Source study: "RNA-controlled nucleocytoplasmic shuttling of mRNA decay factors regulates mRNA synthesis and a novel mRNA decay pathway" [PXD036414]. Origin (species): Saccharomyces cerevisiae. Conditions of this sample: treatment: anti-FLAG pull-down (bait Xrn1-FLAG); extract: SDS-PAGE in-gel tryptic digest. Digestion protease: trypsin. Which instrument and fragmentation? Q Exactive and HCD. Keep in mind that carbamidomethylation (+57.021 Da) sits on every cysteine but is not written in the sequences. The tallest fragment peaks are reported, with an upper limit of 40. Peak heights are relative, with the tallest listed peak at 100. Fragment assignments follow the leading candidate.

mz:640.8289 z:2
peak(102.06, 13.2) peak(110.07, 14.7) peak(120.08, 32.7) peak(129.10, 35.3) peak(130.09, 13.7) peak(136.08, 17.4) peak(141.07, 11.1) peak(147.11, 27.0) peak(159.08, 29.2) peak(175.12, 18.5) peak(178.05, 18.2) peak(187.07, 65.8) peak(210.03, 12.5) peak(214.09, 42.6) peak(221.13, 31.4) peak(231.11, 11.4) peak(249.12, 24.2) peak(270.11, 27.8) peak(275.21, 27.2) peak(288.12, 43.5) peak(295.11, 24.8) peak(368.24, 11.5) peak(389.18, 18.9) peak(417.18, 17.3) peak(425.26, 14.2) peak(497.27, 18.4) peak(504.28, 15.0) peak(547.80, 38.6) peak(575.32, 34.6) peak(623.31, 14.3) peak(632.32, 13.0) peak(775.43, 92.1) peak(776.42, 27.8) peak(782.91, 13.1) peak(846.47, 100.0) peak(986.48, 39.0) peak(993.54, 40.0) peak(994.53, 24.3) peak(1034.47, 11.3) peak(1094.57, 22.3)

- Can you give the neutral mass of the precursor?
  Subtract 1.00728 from the m/z and multiply the result by 2: 1279.643 Da.

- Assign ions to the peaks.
  147.11 y1 | 275.21 y2 | 504.28 y4 | 575.32 y5 | 775.43 y7 | 846.47 y8 | 993.54 y9 | 497.27 y9++ | 547.80 y10++ | 187.07 b2 | 288.12 b3 | 129.10 y1-H2O | 130.09 y1-NH3 | 270.11 b3-H2O | 417.18 b4-H2O | 159.08 a2 | 632.32 precursor-NH3++ | 221.13 internal-TF-CO | 231.11 internal-TF-H2O | 249.12 internal-TF | 102.06 imm. E | 120.08 imm. F

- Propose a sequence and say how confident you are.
  GETFASLANDKK [confident, 99%]

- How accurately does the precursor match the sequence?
  The calculated value is m/z 640.8277, and the resulting error is +1.9 ppm.

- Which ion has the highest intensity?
  The ion at m/z 846.47 is y8, corresponding to the last 8 residues (ASLANDKK), charge 1+.

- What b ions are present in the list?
  b2 and b3.

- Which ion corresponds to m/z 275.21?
  You are looking at y2 at m/z 275.21, which corresponds to the last 2 residues (KK), charge 1+.